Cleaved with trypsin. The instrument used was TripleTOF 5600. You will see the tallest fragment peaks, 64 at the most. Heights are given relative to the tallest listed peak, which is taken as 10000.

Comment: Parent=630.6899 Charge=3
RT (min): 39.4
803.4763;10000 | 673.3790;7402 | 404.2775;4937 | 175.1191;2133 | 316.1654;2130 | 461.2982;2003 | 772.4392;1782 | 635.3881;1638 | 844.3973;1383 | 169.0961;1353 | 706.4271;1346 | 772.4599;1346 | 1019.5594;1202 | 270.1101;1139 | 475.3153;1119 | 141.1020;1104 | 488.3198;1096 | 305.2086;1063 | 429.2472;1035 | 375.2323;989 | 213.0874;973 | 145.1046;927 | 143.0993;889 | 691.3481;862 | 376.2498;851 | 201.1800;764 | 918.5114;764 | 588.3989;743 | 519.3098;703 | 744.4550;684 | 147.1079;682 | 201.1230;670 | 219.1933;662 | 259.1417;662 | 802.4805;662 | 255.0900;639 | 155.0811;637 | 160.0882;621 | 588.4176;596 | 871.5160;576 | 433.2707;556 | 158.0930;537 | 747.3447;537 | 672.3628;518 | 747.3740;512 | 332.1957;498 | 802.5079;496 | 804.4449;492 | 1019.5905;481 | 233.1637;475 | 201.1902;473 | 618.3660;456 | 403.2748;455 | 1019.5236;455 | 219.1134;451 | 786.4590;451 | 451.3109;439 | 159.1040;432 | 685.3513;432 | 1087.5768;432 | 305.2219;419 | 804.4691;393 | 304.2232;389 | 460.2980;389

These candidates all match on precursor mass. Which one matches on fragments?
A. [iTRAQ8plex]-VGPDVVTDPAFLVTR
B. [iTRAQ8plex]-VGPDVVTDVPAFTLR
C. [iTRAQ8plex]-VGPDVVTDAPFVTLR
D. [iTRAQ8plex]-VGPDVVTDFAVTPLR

Answer: A

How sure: 99%
Fragment ions: 803.4763: y7, 673.3790: b4, 404.2775: b1, 175.1191: y1, 316.1654: int(PAF), 461.2982: b2, 635.3881: y5, 169.0961: int(PA), 706.4271: y6, 772.4599: b5, 1019.5594: y9, 270.1101: int(GPD), 141.1020: int(PA-28), 488.3198: y4, 429.2472: int(PAFL), 375.2323: y3, 213.0874: int(PD), 918.5114: y8, 744.4550: a5, 201.1230: int(VT), 259.1417: y2-17, 155.0811: int(GP), 871.5160: b6, 158.0930: y1-17, 332.1957: int(AFL), 618.3660: y5-17, 219.1134: int(AF), 786.4590: y7-17, 1087.5768: b8